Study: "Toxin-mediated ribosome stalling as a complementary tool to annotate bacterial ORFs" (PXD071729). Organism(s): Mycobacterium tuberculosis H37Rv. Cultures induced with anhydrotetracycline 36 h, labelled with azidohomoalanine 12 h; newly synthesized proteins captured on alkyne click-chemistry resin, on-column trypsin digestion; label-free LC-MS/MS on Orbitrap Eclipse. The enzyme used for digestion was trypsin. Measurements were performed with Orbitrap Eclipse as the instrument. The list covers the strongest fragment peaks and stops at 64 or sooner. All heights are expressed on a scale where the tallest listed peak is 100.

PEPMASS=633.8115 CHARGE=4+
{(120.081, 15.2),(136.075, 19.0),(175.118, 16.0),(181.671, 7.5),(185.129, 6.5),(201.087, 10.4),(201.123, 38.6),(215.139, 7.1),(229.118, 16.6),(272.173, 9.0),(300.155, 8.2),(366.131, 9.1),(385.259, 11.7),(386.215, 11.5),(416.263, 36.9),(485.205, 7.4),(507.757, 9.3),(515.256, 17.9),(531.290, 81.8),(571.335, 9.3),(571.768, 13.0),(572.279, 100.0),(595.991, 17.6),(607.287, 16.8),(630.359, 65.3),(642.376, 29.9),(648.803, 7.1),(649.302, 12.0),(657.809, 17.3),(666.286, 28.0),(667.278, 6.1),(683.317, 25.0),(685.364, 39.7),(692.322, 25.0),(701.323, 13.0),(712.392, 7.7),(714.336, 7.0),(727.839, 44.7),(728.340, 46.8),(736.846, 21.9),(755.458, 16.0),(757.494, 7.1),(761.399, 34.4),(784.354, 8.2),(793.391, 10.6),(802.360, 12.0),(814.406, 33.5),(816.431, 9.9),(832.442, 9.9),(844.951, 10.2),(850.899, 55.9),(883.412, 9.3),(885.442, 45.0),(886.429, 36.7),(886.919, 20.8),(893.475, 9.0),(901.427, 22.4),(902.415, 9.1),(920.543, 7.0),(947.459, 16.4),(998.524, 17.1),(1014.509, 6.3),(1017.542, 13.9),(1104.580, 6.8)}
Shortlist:
#1 AEVGGHDPHELATSALDAMVDAAVR	0.99
PTMs: none
Molecular formula: C106H170N32O38S
Mass error: +3.7 ppm
Intensity explained: 55%
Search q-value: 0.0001
Precursor neutral mass: 2531.217 Da
Residues the ladder does not order: A1-E2, G4-D7, H9-L11, A22-V24
Identified fragments:
{(120.081, 15.2) n/a,(136.075, 19.0) n/a,(175.118, 16.0) y1,(181.671, 7.5) n/a,(185.129, 6.5) LA internal,(201.087, 10.4) b2,(201.123, 38.6) EV-CO internal,(215.139, 7.1) n/a,(229.118, 16.6) EV internal,(272.173, 9.0) n/a,(300.155, 8.2) b3,(366.131, 9.1) n/a,(385.259, 11.7) n/a,(386.215, 11.5) n/a,(416.263, 36.9) y4,(485.205, 7.4) n/a,(507.757, 9.3) n/a,(515.256, 17.9) n/a,(531.290, 81.8) y5,(571.335, 9.3) n/a,(571.768, 13.0) b11++,(572.279, 100.0) n/a,(595.991, 17.6) n/a,(607.287, 16.8) b12++,(630.359, 65.3) y6,(642.376, 29.9) n/a,(648.803, 7.1) b13-H2O++,(649.302, 12.0) n/a,(657.809, 17.3) b13++,(666.286, 28.0) b7,(667.278, 6.1) n/a,(683.317, 25.0) n/a,(685.364, 39.7) n/a,(692.322, 25.0) b14-H2O++,(701.323, 13.0) b14++,(712.392, 7.7) n/a,(714.336, 7.0) n/a,(727.839, 44.7) b15-H2O++,(728.340, 46.8) b15-H2O++ isotope,(736.846, 21.9) b15++,(755.458, 16.0) n/a,(757.494, 7.1) n/a,(761.399, 34.4) y7,(784.354, 8.2) n/a,(793.391, 10.6) b16++,(802.360, 12.0) n/a,(814.406, 33.5) n/a,(816.431, 9.9) n/a,(832.442, 9.9) y8,(844.951, 10.2) n/a,(850.899, 55.9) b17++,(883.412, 9.3) n/a,(885.442, 45.0) y17++,(886.429, 36.7) b18++,(886.919, 20.8) n/a,(893.475, 9.0) n/a,(901.427, 22.4) n/a,(902.415, 9.1) n/a,(920.543, 7.0) n/a,(947.459, 16.4) y9,(998.524, 17.1) n/a,(1014.509, 6.3) n/a,(1017.542, 13.9) n/a,(1104.580, 6.8) n/a}
Likely interfering peptide: YSDFIAWPIR, charge 2, m/z 634.33; its peaks: b3 366.131, y3 385.259, y4 571.335, y5 642.376, y6 755.458, y9 1104.580